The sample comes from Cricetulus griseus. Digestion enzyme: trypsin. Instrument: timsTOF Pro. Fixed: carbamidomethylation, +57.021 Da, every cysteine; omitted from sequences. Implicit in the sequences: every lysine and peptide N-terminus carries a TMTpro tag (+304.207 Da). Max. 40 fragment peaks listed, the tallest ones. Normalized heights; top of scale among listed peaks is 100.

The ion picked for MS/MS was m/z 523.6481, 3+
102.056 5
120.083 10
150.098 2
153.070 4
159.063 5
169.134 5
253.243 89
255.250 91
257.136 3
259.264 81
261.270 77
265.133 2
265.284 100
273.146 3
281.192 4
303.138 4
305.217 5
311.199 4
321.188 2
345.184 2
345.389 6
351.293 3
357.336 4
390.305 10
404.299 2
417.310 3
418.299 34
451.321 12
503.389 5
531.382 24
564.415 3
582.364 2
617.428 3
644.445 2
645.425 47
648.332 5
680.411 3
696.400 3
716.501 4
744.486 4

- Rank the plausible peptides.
  LLNVENMK
Confidence in the match: 99%
Runners-up: none in contention

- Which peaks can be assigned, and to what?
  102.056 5 imm(E)
120.083 10 ?
150.098 2 ?
153.070 4 ?
159.063 5 ?
169.134 5 ?
253.243 89 ?
255.250 91 ?
257.136 3 ?
259.264 81 ?
261.270 77 ?
265.133 2 ?
265.284 100 ?
273.146 3 ?
281.192 4 ?
303.138 4 ?
305.217 5 whole tag
311.199 4 ?
321.188 2 ?
345.184 2 ?
345.389 6 ?
351.293 3 ?
357.336 4 ?
390.305 10 a1
404.299 2 ?
417.310 3 ?
418.299 34 b1
451.321 12 y1
503.389 5 a2
531.382 24 b2
564.415 3 ?
582.364 2 y2
617.428 3 a3
644.445 2 ?
645.425 47 b3
648.332 5 ?
680.411 3 ?
696.400 3 y3
716.501 4 a4
744.486 4 b4

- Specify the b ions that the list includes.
  b1, b2, b3 and b4.

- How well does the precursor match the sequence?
  The computed m/z is 523.6490; the error is therefore -1.8 ppm.

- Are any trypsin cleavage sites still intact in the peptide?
  No missed cleavages.